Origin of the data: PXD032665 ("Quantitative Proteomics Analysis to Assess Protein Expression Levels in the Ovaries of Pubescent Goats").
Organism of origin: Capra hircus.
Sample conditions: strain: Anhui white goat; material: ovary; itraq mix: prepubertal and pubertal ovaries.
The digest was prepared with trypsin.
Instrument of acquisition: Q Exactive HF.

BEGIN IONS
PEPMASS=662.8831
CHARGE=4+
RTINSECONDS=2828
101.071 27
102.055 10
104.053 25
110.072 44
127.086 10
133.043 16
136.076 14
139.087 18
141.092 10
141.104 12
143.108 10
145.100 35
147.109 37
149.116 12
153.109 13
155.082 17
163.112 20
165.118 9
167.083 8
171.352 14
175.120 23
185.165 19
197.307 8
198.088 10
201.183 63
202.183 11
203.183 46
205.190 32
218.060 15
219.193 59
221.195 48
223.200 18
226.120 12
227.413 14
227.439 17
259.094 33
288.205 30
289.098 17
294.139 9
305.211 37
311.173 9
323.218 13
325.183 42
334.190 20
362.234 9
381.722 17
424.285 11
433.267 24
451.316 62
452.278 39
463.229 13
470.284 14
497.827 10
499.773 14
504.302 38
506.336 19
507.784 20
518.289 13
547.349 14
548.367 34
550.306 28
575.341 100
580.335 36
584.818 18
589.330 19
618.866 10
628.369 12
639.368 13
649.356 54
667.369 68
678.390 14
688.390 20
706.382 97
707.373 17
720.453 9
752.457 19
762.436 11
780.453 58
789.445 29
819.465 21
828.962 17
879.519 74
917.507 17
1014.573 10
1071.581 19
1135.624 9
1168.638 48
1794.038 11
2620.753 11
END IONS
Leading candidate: [iTRAQ8plex]-FQSIVIGC[Carbamidomethyl]ALEDQK[iTRAQ8plex]K[iTRAQ8plex] [99%]
PTMs: an iTRAQ 8-plex tag on the N-terminus, carbamidomethylation on C8, an iTRAQ 8-plex tag on K14 and an iTRAQ 8-plex tag on K15
Calculated monoisotopic mass: 2647.5135 Da
Mass error: -3.9 ppm
Backbone bonds with an ion: 9 of 14
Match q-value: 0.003
Neutral mass: 2647.503 Da
Order not fixed by the main ion series: G7-L10, E11-D12, Q13-K14
Ion assignments: immonium Q 101.071; immonium E 102.055; immonium C(cam) 133.043; intact tag 305.211; a1 424.285; y1 451.316; b1 452.278; y3-NH3++ 497.827; y3++ 506.336; b2 580.335; y5++ 628.369; a3 639.368; b3-H2O 649.356; b3 667.369; a4 752.457; b4-H2O 762.436; b4 780.453; y9++ 828.962; b5 879.519
Likely interfering peptide: [iTRAQ8plex]-GAAAMIPGPQTVATEIR/3 at m/z 663.03, with y1 175.120; b2 433.267; b3 504.302; y4 518.289; b4 575.341; y5 589.330; y6 688.390; b5 706.382; y7 789.445; b6 819.465